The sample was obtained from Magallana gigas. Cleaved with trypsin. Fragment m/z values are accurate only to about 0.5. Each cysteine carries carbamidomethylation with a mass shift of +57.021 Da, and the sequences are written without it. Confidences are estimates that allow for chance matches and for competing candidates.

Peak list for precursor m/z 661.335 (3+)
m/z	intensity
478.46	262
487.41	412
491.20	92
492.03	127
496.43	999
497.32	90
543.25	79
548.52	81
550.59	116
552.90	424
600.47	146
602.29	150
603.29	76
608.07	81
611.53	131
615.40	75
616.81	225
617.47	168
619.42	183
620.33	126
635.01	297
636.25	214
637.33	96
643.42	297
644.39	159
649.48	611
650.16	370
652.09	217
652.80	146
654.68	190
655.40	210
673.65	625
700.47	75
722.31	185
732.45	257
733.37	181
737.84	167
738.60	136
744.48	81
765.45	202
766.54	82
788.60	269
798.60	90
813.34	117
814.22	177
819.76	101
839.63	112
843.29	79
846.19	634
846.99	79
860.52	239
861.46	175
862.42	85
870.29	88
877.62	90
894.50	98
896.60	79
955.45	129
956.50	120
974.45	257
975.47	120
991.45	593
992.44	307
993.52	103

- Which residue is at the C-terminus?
  R = arginine.

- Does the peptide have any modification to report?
  No modifications to list.

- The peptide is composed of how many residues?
  Length: 16 residues.

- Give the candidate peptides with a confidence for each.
  QYDTELKLPEESNFIR - 99%

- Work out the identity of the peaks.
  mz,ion
487.41,b8-H2O++ or y8-H2O++
496.43,y8++ or b8++
552.90,y9++
616.81,y10++
673.65,y11++ or b11++
737.84,y12++
765.45,y6
766.54,y6 iso1
788.60,y13++
846.19,y14++
894.50,y7
991.45,y8 or b8

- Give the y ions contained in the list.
  y6, y7, y9, y10, y12, y13 and y14.

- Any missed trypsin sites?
  1: after K7.

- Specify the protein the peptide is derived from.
  Vitellogenin (A0A8W8LNZ3), residues 2168 to 2183 (not unique: other genes encoding it, 1).

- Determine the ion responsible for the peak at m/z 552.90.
  It is y9++ at m/z 552.90: the last 9 residues (LPEESNFIR), charge 2+.